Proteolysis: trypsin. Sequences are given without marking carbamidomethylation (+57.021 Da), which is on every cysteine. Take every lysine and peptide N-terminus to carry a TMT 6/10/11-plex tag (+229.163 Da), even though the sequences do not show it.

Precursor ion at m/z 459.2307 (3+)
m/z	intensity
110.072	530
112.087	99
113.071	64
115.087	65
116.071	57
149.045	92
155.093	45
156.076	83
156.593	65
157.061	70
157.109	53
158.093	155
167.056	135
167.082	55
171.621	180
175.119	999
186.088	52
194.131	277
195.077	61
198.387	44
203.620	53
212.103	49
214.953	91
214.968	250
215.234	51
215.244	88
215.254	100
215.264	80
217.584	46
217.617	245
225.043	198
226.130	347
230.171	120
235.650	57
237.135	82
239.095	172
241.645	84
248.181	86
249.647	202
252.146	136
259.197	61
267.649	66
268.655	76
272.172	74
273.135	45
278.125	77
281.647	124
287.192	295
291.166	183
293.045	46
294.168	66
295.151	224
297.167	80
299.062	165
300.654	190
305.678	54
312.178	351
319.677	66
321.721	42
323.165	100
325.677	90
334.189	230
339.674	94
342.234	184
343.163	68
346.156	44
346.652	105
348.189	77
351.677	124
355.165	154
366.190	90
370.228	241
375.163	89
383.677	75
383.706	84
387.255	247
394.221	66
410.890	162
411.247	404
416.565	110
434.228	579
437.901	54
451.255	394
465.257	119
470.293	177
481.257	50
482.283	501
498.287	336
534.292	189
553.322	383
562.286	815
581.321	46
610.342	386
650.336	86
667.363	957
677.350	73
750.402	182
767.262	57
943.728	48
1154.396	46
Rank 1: GM[+15.9949]QM[+15.9949]GGAAVHR, 99%
Formula: C52[13C]4H95N18[15N]O17S2; Calculated mass: 1374.6699 Da; Bonds covered: 10 of 10; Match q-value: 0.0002; Neutral mass: 1374.670 Da; Order taken from the database: none
Explained peaks: 110.072: H immonium | 112.087: R-NH3 immonium | 156.593: y(2)++ | 157.109: y(1)-H2O | 158.093: y(1)-NH3 | 175.119: y(1) | 186.088: int. GGA | 230.171: cleaved tag | 237.135: int. VH | 241.645: y(4)++ | 259.197: a(1) | 287.192: b(1) | 294.168: y(2)-H2O | 295.151: y(2)-NH3 | 305.678: y(6)++ | 312.178: y(2) | 334.189: y(7)++ | 370.228: b(2)-CH4SO | 394.221: y(3)-NH3 | 411.247: y(3) | 434.228: b(2) | 437.901: precursor-CH4SO+++ | 465.257: y(4)-NH3 | 482.283: y(4) | 498.287: b(3)-CH4SO | 534.292: a(3) | 553.322: y(5) | 562.286: b(3) | 610.342: y(6) | 650.336: y(7)-NH3 | 667.363: y(7) | 750.402: y(8)-CH4SO